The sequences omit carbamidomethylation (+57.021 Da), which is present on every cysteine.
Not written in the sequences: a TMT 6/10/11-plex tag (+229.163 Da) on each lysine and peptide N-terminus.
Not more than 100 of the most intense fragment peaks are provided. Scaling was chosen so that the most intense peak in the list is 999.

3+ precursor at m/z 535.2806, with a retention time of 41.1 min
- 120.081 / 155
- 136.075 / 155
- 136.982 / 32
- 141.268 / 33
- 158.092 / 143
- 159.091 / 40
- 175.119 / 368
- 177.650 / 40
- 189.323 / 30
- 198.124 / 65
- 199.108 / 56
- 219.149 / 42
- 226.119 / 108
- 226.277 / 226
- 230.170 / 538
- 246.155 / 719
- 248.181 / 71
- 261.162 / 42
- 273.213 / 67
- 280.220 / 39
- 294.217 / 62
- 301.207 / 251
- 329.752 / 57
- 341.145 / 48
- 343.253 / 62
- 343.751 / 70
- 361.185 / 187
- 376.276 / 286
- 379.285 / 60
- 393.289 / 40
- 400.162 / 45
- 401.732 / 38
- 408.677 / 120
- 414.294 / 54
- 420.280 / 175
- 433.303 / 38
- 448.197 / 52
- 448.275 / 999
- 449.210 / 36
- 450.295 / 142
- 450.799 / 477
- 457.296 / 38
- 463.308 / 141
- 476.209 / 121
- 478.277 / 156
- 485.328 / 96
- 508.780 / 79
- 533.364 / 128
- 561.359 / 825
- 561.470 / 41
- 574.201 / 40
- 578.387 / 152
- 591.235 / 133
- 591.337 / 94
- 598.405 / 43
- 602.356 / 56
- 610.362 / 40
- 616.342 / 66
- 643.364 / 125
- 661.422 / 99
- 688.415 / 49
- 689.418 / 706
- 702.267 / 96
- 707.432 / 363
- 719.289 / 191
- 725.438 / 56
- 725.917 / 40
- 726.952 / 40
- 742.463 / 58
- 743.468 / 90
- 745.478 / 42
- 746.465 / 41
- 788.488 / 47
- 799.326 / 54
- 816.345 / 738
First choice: AFIQVPQDDDAR (very strong)
Intensity explained: 63%
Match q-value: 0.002
Protein's organism: Homo sapiens
Measured neutral mass: 1602.820 Da
Termini: one end was not made by the enzyme
Order taken from the database: none
Identified fragments: y1 = 175.119; y2 = 246.155; y3 = 361.185; y4 = 476.209; y5 = 591.235; y6 = 719.289; y7 = 816.345; y7^2 = 408.677; b1 = 301.207; b2 = 448.275; b3 = 561.359; b4 = 689.418; b5 = 788.488; y1-NH3 = 158.092; y6-NH3 = 702.267; y7-NH3 = 799.326; y7-NH3^2 = 400.162; y8-H2O^2 = 449.210; a1 = 273.213; a2 = 420.280; a3 = 533.364; a4 = 661.422; int. PQ-CO = 198.124; int. PQ = 226.119; int. FI = 261.162; int. PQD = 341.145; immonium F = 120.081; intact tag = 230.170

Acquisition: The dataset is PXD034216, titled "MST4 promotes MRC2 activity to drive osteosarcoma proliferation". In terms of species, the sample is from Homo sapiens. Conditions of this sample: strain: SaOS-2; material: osteosarcoma cells; tmt mix: MST4 overexpression and empty vector control, three replicates each. Peptides were generated by digestion with trypsin. Spectra from Orbitrap Fusion, fragmentation method HCD.